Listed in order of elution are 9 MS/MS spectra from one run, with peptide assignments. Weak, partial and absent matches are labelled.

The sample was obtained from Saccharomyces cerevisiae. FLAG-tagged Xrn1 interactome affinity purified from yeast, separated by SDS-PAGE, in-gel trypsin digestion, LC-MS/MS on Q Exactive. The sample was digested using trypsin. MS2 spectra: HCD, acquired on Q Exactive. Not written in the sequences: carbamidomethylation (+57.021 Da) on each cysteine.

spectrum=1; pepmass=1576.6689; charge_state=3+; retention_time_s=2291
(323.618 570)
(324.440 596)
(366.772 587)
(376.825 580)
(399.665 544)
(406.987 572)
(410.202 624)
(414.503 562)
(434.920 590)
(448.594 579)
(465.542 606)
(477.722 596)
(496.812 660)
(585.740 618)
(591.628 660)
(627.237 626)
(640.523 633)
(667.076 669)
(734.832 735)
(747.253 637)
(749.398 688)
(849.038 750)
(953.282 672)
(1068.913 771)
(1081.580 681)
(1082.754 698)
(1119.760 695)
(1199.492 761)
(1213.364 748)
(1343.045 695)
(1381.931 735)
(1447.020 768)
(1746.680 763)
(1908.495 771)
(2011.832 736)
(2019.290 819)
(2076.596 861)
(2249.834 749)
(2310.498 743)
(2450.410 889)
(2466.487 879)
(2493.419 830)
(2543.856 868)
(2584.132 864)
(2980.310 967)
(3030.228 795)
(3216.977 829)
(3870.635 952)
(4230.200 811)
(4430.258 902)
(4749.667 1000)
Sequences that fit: unidentified

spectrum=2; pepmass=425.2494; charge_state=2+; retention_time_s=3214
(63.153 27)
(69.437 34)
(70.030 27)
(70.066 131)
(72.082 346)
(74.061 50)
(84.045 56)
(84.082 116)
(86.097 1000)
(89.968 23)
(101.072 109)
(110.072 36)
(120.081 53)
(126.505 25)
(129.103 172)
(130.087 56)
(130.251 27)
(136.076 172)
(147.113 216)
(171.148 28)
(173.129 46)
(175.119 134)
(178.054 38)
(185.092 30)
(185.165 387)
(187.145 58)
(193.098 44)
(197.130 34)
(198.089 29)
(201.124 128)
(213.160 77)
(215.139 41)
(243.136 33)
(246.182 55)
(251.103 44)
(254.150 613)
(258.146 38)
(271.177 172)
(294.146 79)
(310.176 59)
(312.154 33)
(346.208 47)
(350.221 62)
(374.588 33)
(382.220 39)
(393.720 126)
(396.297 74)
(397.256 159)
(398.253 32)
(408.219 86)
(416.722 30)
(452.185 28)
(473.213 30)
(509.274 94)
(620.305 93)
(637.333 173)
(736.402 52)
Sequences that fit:
* LVQYAQK (strong)
Monoisotopic mass: 848.4756 Da
Matched intensity: 53%
Organism: Saccharomyces cerevisiae
Order not fixed by the main ion series: A5-Q6
Interpreted peaks: 86.097 L/I immonium; 185.165 a(2); 72.082 V immonium; 147.113 y(1); 637.333 y(5); 129.103 y(1)-H2O; 136.076 Y immonium; 84.082 K-NH3 immonium; 101.072 Q immonium; 509.274 y(4); 620.305 y(5)-NH3; 213.160 b(2); 84.045 Q-NH3 immonium; 130.087 y(1)-NH3; 736.402 y(6); 346.208 y(3); 258.146 y(2)-NH3

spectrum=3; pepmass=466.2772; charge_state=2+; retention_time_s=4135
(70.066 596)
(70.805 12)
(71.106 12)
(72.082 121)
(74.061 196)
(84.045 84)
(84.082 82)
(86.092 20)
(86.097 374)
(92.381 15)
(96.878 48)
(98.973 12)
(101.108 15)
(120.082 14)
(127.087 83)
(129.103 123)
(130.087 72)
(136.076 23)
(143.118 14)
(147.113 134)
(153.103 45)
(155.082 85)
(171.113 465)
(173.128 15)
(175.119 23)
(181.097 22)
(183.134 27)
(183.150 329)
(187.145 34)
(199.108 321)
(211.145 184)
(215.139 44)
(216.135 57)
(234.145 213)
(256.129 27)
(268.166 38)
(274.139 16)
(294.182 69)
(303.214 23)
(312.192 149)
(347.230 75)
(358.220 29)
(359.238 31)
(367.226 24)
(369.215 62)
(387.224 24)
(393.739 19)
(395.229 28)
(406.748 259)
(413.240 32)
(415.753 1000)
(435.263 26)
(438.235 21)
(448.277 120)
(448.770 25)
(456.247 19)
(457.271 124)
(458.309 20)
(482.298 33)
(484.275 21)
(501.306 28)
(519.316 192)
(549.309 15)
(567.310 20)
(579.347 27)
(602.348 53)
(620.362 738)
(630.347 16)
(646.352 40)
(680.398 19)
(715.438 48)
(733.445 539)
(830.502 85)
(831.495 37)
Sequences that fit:
* TIEQLLSK (weak)
Interpreted peaks: 415.753 y(7)²⁺; 86.097 L/I immonium; 406.748 y(7)-H2O²⁺; 234.145 y(2); 74.061 a(1); 147.113 y(1); 457.271 parent-H2O²⁺; 129.103 y(1)-H2O; 830.502 y(7); 84.045 E-H2O immonium; 84.082 K-NH3 immonium; 347.230 y(3); 130.087 y(1)-NH3; 216.135 y(2)-H2O; 215.139 b(2); 187.145 a(2); 484.275 IEQL internal; 567.310 b(5)-H2O; 680.398 b(6)-H2O; 101.108 K immonium

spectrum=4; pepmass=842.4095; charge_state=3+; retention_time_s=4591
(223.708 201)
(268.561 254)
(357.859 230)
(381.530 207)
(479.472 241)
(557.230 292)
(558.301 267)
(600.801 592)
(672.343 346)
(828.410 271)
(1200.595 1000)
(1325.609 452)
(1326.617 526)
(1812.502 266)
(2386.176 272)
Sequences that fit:
* TQEQM[+15.9949]NHLDVLPSSTGVNPNATR (weak)
Interpreted peaks: 1200.595 y(12); 600.801 y(12)²⁺; 1326.617 b(11)+i; 1325.609 b(11); 672.343 y(6); 557.230 b(9)²⁺; 558.301 y(5)

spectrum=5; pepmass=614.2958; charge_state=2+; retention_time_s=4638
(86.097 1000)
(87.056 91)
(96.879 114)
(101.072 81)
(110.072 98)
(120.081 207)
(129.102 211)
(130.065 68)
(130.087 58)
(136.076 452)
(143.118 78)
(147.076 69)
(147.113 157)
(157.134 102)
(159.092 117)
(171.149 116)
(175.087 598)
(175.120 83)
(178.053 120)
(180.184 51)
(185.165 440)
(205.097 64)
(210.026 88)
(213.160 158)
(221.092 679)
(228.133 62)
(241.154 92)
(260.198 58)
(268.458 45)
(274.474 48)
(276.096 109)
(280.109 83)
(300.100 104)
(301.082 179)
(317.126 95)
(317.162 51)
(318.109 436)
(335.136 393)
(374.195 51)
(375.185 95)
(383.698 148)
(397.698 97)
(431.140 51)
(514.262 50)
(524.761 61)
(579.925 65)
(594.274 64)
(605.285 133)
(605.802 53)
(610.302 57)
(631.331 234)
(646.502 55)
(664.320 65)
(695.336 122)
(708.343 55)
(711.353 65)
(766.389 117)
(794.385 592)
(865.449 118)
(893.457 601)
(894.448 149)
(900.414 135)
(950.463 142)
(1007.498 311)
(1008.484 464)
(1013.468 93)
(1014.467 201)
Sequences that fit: unidentified

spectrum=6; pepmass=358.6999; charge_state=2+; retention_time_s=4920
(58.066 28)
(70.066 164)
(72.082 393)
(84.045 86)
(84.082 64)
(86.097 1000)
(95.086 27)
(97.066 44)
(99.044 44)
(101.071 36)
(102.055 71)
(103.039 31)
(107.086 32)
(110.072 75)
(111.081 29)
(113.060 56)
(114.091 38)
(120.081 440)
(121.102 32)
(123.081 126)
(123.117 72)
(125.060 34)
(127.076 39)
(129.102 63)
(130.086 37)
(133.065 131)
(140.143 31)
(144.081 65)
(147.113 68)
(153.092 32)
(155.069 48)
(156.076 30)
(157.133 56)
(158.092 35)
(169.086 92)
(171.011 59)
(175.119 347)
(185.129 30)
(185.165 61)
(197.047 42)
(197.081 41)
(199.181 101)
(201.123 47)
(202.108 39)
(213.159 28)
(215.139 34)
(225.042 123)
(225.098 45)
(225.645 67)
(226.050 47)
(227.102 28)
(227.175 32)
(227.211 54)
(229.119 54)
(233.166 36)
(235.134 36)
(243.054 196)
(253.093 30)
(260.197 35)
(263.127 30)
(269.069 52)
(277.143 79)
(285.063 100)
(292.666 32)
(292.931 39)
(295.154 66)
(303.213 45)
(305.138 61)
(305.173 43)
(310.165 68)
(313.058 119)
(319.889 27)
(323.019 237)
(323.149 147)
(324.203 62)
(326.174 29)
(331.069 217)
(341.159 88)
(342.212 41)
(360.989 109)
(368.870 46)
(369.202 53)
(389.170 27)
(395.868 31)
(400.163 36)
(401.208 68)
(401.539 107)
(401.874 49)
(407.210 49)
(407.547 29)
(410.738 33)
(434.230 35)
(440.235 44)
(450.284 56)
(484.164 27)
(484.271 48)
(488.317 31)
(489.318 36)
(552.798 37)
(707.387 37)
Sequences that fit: none found

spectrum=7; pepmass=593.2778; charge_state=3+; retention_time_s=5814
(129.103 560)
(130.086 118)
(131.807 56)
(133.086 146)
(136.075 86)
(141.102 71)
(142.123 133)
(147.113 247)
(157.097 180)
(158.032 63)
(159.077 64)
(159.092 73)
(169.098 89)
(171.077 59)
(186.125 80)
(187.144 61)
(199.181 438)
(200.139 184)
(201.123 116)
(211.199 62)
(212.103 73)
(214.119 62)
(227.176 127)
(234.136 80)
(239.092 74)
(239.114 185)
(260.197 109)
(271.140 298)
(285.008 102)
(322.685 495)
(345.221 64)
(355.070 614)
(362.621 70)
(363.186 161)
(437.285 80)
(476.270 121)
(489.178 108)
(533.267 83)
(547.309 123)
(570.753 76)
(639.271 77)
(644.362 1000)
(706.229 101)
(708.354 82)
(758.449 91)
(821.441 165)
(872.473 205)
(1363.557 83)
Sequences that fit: unidentified

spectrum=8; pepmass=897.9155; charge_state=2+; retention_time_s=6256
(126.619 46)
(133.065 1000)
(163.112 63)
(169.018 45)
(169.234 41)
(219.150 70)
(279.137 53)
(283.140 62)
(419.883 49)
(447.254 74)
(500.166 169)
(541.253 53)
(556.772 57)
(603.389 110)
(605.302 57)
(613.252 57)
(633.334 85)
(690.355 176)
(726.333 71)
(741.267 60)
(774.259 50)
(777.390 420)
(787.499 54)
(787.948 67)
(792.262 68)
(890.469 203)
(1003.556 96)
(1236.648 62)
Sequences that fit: unknown

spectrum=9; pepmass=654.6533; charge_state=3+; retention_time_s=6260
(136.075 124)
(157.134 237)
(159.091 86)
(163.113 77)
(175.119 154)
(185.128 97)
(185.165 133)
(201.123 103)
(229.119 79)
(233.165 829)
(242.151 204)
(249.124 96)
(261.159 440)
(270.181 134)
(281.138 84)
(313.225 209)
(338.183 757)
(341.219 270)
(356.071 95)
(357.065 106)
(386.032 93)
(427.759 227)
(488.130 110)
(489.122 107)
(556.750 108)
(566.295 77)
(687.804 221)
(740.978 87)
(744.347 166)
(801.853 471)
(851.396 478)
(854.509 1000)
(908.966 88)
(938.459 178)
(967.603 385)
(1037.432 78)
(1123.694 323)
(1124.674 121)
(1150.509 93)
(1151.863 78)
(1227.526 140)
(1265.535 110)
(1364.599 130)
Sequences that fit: no confident match